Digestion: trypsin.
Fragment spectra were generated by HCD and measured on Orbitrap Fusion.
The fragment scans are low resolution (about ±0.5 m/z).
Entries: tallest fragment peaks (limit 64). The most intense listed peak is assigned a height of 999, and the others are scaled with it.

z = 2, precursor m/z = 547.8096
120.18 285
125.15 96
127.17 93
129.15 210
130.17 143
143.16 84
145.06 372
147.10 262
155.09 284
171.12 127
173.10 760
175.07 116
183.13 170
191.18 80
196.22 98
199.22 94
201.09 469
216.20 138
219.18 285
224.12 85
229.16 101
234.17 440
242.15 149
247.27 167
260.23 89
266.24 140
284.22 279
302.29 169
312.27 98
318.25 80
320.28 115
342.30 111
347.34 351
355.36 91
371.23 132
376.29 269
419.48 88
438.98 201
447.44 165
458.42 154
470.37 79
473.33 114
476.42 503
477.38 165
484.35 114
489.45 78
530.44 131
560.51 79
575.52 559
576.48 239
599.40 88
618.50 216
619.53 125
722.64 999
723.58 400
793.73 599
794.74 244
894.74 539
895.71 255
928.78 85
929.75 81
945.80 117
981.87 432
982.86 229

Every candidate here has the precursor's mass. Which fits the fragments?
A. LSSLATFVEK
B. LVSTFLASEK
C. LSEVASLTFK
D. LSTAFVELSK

Choice D (LSTAFVELSK).

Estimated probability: 99%
Fragment annotation:
  120.18 immonium F
  147.10 y1
  173.10 a2
  183.13 b2-H2O
  201.09 b2
  216.20 y2-H2O
  234.17 y2
  284.22 b3-H2O
  302.29 b3
  347.34 y3
  355.36 b4-H2O
  458.42 y4-H2O
  476.42 y4
  477.38 y4 13C
  575.52 y5
  576.48 y5 13C
  722.64 y6
  723.58 y6 13C
  793.73 y7
  794.74 y7 13C
  894.74 y8
  895.71 y8 13C
  981.87 y9
  982.86 y9 13C